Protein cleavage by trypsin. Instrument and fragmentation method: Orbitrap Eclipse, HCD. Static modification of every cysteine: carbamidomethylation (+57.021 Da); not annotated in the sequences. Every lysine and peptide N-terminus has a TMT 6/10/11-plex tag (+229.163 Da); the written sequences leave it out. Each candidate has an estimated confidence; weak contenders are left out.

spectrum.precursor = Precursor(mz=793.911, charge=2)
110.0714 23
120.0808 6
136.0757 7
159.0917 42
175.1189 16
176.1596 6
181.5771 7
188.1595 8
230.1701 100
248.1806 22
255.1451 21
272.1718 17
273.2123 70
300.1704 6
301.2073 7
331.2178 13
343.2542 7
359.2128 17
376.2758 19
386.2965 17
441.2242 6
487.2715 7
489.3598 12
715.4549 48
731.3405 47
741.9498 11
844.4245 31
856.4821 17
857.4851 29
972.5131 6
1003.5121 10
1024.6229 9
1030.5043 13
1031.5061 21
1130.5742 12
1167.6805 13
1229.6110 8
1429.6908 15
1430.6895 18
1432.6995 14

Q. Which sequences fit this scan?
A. EQEDLWVWPR
Assignment confidence: 99%
Close rivals: none

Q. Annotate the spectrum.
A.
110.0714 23 [?]
120.0808 6 [?]
136.0757 7 [?]
159.0917 42 [Imm-W]
175.1189 16 [y1]
176.1596 6 [?]
181.5771 7 [?]
188.1595 8 [?]
230.1701 100 [tag ion]
248.1806 22 [?]
255.1451 21 [y2-NH3]
272.1718 17 [y2]
273.2123 70 [?]
300.1704 6 [?]
301.2073 7 [?]
331.2178 13 [a1]
343.2542 7 [?]
359.2128 17 [b1]
376.2758 19 [?]
386.2965 17 [?]
441.2242 6 [y3-NH3]
487.2715 7 [b2]
489.3598 12 [?]
715.4549 48 [?]
731.3405 47 [b4]
741.9498 11 [?]
844.4245 31 [b5]
856.4821 17 [y6]
857.4851 29 [?]
972.5131 6 [?]
1003.5121 10 [?]
1024.6229 9 [?]
1030.5043 13 [b6]
1031.5061 21 [?]
1130.5742 12 [?]
1167.6805 13 [?]
1229.6110 8 [?]
1429.6908 15 [?]
1430.6895 18 [?]
1432.6995 14 [?]

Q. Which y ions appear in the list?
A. y1, y2 and y6.

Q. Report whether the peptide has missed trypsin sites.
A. No site was missed.

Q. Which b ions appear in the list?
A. b1, b2, b4, b5 and b6.

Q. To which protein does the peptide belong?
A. Brevican core protein (Bcan, Q61361), residues 465 to 474.